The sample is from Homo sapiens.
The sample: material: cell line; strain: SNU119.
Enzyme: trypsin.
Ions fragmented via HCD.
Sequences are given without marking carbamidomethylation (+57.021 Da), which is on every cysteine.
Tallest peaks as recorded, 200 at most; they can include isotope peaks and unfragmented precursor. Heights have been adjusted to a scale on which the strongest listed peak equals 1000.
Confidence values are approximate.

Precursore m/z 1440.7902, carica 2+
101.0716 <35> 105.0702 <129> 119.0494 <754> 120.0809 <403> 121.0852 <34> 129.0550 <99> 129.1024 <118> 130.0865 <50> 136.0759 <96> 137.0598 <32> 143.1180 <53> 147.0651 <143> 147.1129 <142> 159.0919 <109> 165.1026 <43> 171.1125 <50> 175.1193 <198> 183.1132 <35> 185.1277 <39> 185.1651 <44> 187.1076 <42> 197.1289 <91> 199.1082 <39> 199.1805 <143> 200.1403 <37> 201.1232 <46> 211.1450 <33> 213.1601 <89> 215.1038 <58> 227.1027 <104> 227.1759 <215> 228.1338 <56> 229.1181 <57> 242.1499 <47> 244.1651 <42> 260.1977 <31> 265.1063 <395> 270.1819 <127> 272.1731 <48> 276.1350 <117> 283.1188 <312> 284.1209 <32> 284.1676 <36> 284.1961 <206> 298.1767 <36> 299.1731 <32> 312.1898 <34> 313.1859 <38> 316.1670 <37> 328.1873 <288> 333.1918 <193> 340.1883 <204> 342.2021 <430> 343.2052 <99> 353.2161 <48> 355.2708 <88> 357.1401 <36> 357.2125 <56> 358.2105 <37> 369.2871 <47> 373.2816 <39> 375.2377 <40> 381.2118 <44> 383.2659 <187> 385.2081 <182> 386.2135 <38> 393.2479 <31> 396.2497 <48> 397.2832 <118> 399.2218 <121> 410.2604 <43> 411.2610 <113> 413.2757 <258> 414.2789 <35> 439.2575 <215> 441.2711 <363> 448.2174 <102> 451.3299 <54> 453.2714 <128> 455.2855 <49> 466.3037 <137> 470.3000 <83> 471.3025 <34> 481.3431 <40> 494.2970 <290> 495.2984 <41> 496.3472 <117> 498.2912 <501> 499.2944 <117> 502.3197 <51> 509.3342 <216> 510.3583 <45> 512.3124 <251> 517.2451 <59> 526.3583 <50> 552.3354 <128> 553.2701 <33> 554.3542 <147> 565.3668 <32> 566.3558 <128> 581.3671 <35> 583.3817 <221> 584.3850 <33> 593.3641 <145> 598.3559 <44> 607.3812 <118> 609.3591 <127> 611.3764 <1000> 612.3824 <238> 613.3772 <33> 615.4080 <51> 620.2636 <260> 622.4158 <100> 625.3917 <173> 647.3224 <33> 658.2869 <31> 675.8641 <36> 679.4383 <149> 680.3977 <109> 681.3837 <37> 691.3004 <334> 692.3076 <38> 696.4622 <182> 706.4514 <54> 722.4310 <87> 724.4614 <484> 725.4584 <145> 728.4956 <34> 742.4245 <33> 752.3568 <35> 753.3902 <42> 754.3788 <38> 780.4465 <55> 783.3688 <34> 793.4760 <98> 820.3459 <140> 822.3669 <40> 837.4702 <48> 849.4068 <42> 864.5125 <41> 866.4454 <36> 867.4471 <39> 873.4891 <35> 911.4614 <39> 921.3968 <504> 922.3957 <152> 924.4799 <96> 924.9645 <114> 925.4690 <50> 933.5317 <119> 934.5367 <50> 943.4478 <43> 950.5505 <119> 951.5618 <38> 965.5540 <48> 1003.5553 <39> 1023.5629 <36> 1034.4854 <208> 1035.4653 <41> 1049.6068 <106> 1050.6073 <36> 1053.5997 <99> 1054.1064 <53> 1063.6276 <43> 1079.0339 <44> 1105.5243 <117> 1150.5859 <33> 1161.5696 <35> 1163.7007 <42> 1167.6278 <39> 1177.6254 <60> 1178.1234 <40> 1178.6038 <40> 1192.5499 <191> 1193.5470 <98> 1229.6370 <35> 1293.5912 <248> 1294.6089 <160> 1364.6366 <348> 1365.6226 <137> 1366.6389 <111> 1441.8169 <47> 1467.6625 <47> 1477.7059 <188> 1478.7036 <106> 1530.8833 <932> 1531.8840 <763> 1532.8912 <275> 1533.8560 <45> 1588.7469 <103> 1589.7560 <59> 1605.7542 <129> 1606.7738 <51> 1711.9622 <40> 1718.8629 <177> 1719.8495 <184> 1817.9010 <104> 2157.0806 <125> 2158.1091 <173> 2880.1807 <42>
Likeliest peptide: LLDVIGLPELVIQLATSAITEAGDDWK (0.99)
Monoisotopic mass: 2879.5532 Da
Explained intensity: 45%
Precursor neutral mass: 2879.566 Da
Stretches of unproven order: P8-E9, G23-D24
Interpreted peaks: imm(Q) (101.0716) | y1-18 (129.1024) | y1-17 (130.0865) | y1 (147.1129) | imm(W) (159.0919) | a2 (199.1805) | b2 (227.1759) | VIG internal (270.1819) | IGL internal (284.1961) | QLA internal (313.1859) | y2-17 (316.1670) | LDV internal (328.1873) | y2 (333.1918) | LPE internal (340.1883) | b3 (342.2021) | b3 13C (343.2052) | VIGL internal (383.2659) | DVIG internal (385.2081) | DVIG internal 13C (386.2135) | a4 (413.2757) | a4 13C (414.2789) | PELV internal (439.2575) | b4 (441.2711) | y3 (448.2174) | LPEL internal (453.2714) | ELVI internal (455.2855) | a5 (526.3583) | PELVI internal (552.3354) | b5 (554.3542) | a6 (583.3817) | a6 13C (584.3850) | b6-18 (593.3641) | b6 (611.3764) | b6 13C (612.3824) | y5 (620.2636) | PELVIQ internal (680.3977) | y6 (691.3004) | y6 13C (692.3076) | a7 (696.4622) | b7-18 (706.4514) | b7 (724.4614) | b7 13C (725.4584) | y7 (820.3459) | y8 (921.3968) | y8 13C (922.3957) | b9 (950.5505) | b9 13C (951.5618) | y9 (1034.4854) | b10 (1063.6276) | y10 (1105.5243) | y11 (1192.5499) | y11 13C (1193.5470) | y12 (1293.5912) | y13 (1364.6366) | y14 (1477.7059) | y14 13C (1478.7036) | y15-17 (1588.7469) | y15-17 13C (1589.7560) | y15 (1605.7542) | y16 (1718.8629) | y17 (1817.9010) | y20 (2157.0806)